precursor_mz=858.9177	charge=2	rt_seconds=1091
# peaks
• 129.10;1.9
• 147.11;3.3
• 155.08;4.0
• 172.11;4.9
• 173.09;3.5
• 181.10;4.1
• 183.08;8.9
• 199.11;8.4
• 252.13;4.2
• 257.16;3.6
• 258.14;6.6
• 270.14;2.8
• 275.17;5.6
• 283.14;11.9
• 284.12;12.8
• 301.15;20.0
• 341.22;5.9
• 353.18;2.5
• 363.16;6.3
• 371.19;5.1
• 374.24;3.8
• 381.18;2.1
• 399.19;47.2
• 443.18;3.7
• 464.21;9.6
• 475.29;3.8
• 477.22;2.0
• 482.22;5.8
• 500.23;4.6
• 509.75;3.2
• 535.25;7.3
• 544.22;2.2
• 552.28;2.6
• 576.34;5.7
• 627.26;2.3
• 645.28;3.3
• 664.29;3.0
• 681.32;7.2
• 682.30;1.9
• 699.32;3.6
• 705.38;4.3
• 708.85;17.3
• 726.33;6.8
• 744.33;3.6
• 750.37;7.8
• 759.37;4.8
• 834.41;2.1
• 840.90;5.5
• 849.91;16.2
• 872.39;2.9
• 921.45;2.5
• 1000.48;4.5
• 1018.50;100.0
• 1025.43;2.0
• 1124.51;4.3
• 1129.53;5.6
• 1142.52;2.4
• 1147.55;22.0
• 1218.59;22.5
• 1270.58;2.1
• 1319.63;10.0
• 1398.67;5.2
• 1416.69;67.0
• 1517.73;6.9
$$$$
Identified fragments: y1 +K = 147.11, y2 +Q = 275.17, y3 +V = 374.24, y4 +T = 475.29, y5 +T = 576.34, y6 +E = 705.38, y7 +E = 834.41, y8 +S = 921.45, y9 +P = 1018.50, y9++ = 509.75, y10 +E = 1147.55, y11 +A = 1218.59, y12 +T = 1319.63, y13 +P = 1416.69, y13++ = 708.85, y14 +T = 1517.73, y14++ = 759.37, b3 +QAT = 301.15, b7 = 699.32, y1-H2O = 129.10, y2-H2O = 257.16, y2-NH3 = 258.14, y9-H2O = 1000.48, y10-H2O = 1129.53, y13-H2O = 1398.67, y14-H2O++ = 750.37, b2-NH3 = 183.08, b3-H2O = 283.14, b3-NH3 = 284.12, b4-NH3 = 381.18, b5-NH3 = 482.22, b6-H2O = 552.28, b7-H2O = 681.32, b7-NH3 = 682.30, a2 = 172.11, p-H2O++ = 849.91, internal AT-H2O = 155.08, internal AT = 173.09, internal TP-H2O = 181.10, internal TP = 199.11, internal ATP-H2O = 252.13, internal ATP = 270.14, internal ATPT = 371.19, internal PTAE = 399.19, internal EPSE = 443.18, internal PSEET = 544.22, internal PSEETT = 645.28
Best candidate: QATPTAEPSEETTVQK (confidence 99%)
Mods: none | Protein match: Telomeric single stranded DNA binding POT1/Cdc13 domain-containing protein (SMACR_02602, A0A8S9A5N0) | Species: Sordaria macrospora | Precursor neutral mass: 1715.821 Da | Residues the ladder does not order: Q1-A2

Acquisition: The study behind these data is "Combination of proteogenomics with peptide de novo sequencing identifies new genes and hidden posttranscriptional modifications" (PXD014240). Source organism: Sordaria macrospora. Sample conditions: strain: R19027 (wild type); genotype: wild type; genome: PRJNA391581; material: mycelium; time: 7 days; medium: BMM liquid medium; method: trypsin digestion, pH 8. The peptides come from proteins digested with trypsin.